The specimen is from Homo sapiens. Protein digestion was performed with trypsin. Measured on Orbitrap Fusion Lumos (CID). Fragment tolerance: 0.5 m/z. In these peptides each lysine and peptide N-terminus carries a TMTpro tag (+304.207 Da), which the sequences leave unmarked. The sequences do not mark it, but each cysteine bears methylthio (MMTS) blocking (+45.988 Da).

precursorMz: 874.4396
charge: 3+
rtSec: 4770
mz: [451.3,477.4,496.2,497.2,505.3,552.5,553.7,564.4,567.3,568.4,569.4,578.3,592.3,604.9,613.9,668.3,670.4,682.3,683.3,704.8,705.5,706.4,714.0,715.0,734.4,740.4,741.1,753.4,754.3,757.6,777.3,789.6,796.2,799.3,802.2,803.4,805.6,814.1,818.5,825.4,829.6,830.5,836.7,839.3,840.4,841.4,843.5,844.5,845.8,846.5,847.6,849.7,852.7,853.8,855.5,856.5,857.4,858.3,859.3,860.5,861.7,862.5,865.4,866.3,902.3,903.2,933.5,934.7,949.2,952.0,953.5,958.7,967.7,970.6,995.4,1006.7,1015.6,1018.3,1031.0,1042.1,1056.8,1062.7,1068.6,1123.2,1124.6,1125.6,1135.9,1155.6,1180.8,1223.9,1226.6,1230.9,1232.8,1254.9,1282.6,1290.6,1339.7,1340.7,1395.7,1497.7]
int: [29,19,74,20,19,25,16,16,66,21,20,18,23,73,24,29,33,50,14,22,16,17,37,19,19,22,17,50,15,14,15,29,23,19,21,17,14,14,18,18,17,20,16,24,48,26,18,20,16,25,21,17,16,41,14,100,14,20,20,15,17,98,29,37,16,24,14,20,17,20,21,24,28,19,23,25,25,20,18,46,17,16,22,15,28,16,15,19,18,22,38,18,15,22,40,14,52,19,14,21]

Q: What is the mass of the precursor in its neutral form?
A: That works out to 2620.297 Da: (m/z − 1.00728) × 3.

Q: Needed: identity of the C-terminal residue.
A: R, that is, arginine.

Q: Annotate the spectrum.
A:
496.2  y4
567.3  y5
1339.7  b10
682.3  y6
753.4  y7
840.4  b5
1282.6  y12
1226.6  b9
866.3  y8
714.0  b11(2+)
670.4  b10(2+)
668.3  b3
1124.6  y10
841.4  b5 iso1
995.4  y9
1068.6  b7
1497.7  b12
953.5  b6
568.4  y5 iso1
497.2  y4 iso1
505.3  b2
1155.6  b8
1340.7  b10 iso1
970.6  b16(2+)
1180.8  b20(2+)
949.2  y18(2+)
1125.6  y10 iso1
777.3  y15(2+)
754.3  y7 iso1
814.1  b13(2+)
1395.7  y13
683.3  y6 iso1

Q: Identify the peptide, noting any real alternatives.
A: SLYGDLDSALSAEELADAPHSR - 0.99